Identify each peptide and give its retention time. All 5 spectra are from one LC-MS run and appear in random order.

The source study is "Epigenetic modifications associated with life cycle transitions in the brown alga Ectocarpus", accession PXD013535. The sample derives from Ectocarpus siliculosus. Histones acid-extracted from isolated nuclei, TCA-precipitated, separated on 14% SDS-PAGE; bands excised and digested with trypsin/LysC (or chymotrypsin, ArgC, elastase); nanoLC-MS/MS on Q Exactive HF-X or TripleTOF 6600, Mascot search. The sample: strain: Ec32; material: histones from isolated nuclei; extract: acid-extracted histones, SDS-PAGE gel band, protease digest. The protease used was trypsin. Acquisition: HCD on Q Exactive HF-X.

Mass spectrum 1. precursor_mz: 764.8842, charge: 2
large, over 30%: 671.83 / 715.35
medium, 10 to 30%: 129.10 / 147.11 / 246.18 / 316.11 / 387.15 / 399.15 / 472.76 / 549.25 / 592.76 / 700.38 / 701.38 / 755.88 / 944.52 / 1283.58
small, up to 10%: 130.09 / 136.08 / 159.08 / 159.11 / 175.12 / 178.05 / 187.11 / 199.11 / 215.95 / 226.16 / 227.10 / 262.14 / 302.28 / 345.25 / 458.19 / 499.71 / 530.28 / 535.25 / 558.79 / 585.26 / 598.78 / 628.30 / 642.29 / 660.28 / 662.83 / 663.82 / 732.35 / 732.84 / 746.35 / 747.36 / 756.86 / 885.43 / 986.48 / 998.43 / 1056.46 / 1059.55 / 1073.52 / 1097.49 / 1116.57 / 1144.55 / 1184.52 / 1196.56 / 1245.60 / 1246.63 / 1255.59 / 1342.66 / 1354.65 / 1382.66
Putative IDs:
- VSPEGN[Deamidated]GREEQVVK (very strong, 99%)
Peak labels:
| m/z | ion |
|---|---|
| 129.10 | y1-H2O |
| 130.09 | y1-NH3 |
| 147.11 | y1 |
| 159.11 | a2 |
| 187.11 | b2 |
| 199.11 | int PE-CO |
| 227.10 | int PE |
| 246.18 | y2 |
| 345.25 | y3 |
| 387.15 | int EEQ |
| 399.15 | int PEGN[Deamidated] |
| 472.76 | y8²⁺ |
| 530.28 | y9²⁺ |
| 558.79 | y10²⁺ |
| 585.26 | b6 |
| 592.76 | b11²⁺ |
| 642.29 | b12²⁺ |
| 662.83 | y12-H2O²⁺ |
| 671.83 | y12²⁺ |
| 715.35 | y13²⁺ |
| 755.88 | precursor-H2O²⁺ |
| 944.52 | y8 |
| 1056.46 | b10 |
| 1059.55 | y9 |
| 1116.57 | y10 |
| 1184.52 | b11 |
| 1245.60 | y11 |
| 1255.59 | a12 |
| 1283.58 | b12 |
| 1342.66 | y12 |
| 1354.65 | a13 |
| 1382.66 | b13 |
RT: 28.4 min

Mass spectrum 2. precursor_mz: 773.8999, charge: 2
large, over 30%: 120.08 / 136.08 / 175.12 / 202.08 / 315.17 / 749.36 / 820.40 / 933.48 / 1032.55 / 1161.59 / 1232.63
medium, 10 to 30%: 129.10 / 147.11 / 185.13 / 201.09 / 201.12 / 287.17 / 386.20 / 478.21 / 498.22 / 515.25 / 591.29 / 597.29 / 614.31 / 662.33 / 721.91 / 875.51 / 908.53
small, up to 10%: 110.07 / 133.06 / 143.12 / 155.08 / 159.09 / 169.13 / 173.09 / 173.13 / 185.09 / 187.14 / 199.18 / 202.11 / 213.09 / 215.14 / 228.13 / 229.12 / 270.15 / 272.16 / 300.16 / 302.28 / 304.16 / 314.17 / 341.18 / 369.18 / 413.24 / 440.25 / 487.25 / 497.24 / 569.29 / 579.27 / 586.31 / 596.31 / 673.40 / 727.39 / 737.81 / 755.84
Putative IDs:
- SNIAEVLASALC[Propionamide]ER (strong, 90%)
Peak labels:
| m/z | ion |
|---|---|
| 173.09 | int AE-CO |
| 175.12 | y1 |
| 185.13 | int IA |
| 201.09 | int AE |
| 201.12 | int EV-CO |
| 202.08 | b2 |
| 228.13 | int NI |
| 229.12 | int EV |
| 287.17 | a3 |
| 300.16 | int AEV |
| 304.16 | y2 |
| 314.17 | int IAE |
| 315.17 | b3 |
| 369.18 | b4-NH3 |
| 386.20 | b4 |
| 413.24 | int IAEV |
| 478.21 | y3 |
| 487.25 | a5 |
| 497.24 | b5-H2O |
| 498.22 | b5-NH3 |
| 515.25 | b5 |
| 591.29 | y4 |
| 596.31 | b6-H2O |
| 597.29 | b6-NH3 |
| 614.31 | b6 |
| 662.33 | y5 |
| 727.39 | b7 |
| 749.36 | y6 |
| 820.40 | y7 |
| 933.48 | y8 |
| 1032.55 | y9 |
| 1161.59 | y10 |
| 1232.63 | y11 |
RT: 87.4 min

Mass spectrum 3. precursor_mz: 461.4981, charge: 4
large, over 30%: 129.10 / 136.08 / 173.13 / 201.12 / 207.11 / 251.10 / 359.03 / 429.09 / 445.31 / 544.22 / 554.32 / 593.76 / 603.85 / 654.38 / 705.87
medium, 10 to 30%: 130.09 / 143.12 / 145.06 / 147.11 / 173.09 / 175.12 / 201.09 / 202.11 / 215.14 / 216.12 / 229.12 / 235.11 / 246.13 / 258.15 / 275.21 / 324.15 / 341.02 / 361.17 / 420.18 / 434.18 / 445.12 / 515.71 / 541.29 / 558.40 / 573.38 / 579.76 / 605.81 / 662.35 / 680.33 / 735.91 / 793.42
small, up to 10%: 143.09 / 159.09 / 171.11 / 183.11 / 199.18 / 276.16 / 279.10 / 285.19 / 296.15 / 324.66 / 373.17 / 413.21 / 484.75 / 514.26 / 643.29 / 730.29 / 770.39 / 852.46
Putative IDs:
- SGLDYTVVRPGALTHEK (very strong, 99%)
Peak labels:
| m/z | ion |
|---|---|
| 129.10 | y1-H2O |
| 130.09 | y1-NH3 |
| 136.08 | immonium Y |
| 145.06 | b2 |
| 147.11 | y1 |
| 207.11 | y3²⁺ |
| 258.15 | b3 |
| 276.16 | y2 |
| 373.17 | b4 |
| 413.21 | y3 |
| 514.26 | y4 |
| 554.32 | y10²⁺ |
| 603.85 | y11²⁺ |
| 654.38 | y12²⁺ |
| 735.91 | y13²⁺ |
| 793.42 | y14²⁺ |
| 852.46 | y8 |
RT: 46.4 min

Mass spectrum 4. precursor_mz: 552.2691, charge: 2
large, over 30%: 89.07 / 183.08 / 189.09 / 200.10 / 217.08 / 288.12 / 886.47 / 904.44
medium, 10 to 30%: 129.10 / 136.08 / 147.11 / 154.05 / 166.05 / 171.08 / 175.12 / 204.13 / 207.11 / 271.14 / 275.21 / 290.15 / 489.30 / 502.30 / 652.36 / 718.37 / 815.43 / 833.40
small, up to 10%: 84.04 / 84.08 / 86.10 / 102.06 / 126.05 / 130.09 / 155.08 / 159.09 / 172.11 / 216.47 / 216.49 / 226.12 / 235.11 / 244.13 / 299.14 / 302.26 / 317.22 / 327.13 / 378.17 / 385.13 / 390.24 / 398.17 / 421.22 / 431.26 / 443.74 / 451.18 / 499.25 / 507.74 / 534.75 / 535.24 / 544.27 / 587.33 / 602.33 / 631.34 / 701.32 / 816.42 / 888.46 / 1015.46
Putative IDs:
- AQAN[Deamidated]SEANLGK (very strong, 99%)
Peak labels:
| m/z | ion |
|---|---|
| 84.04 | immonium E-H2O |
| 84.08 | immonium K-NH3 |
| 86.10 | immonium L/I |
| 102.06 | immonium E |
| 129.10 | y1-H2O |
| 130.09 | y1-NH3 |
| 147.11 | y1 |
| 172.11 | a2 |
| 183.08 | b2-NH3 |
| 200.10 | b2 |
| 204.13 | y2 |
| 271.14 | b3 |
| 288.12 | int SEA |
| 317.22 | y3 |
| 431.26 | y4 |
| 502.30 | y5 |
| 507.74 | y10-H2O²⁺ |
| 631.34 | y6 |
| 718.37 | y7 |
| 833.40 | y8 |
| 904.44 | y9 |
RT: 22.6 min

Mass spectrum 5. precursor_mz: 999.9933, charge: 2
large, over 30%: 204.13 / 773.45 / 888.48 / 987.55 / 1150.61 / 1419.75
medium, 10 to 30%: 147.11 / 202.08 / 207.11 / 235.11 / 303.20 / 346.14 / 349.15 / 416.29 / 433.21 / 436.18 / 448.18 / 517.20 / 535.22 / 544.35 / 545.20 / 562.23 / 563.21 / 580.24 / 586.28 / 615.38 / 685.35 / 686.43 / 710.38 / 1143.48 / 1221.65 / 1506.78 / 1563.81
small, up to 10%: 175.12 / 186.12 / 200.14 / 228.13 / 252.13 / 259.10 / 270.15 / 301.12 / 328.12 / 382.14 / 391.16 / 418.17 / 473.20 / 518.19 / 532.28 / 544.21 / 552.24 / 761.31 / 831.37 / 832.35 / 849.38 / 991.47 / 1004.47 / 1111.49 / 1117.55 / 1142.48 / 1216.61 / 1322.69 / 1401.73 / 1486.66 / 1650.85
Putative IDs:
- YANSGSPTAYVN[Deamidated]SAAQLVGK (very strong, 99%)
Peak labels:
| m/z | ion |
|---|---|
| 147.11 | y1 |
| 186.12 | y2-H2O |
| 202.08 | int NS |
| 204.13 | y2 |
| 207.11 | a2 |
| 235.11 | b2 |
| 252.13 | int PTA-H2O |
| 259.10 | int NSG |
| 270.15 | int PTA |
| 303.20 | y3 |
| 346.14 | int NSGS |
| 349.15 | b3 |
| 416.29 | y4 |
| 418.17 | b4-H2O |
| 433.21 | int PTAY |
| 436.18 | b4 |
| 532.28 | int PTAYV |
| 544.35 | y5 |
| 552.24 | a6 |
| 562.23 | b6-H2O |
| 563.21 | b6-NH3 |
| 580.24 | b6 |
| 615.38 | y6 |
| 710.38 | y14²⁺ |
| 761.31 | b8-NH3 |
| 773.45 | y8 |
| 831.37 | b9-H2O |
| 832.35 | b9-NH3 |
| 849.38 | b9 |
| 888.48 | y9 |
| 987.55 | y10 |
| 991.47 | precursor-NH3²⁺ |
| 1150.61 | y11 |
| 1221.65 | y12 |
| 1322.69 | y13 |
| 1401.73 | y14-H2O |
| 1419.75 | y14 |
| 1506.78 | y15 |
| 1563.81 | y16 |
RT: 58.6 min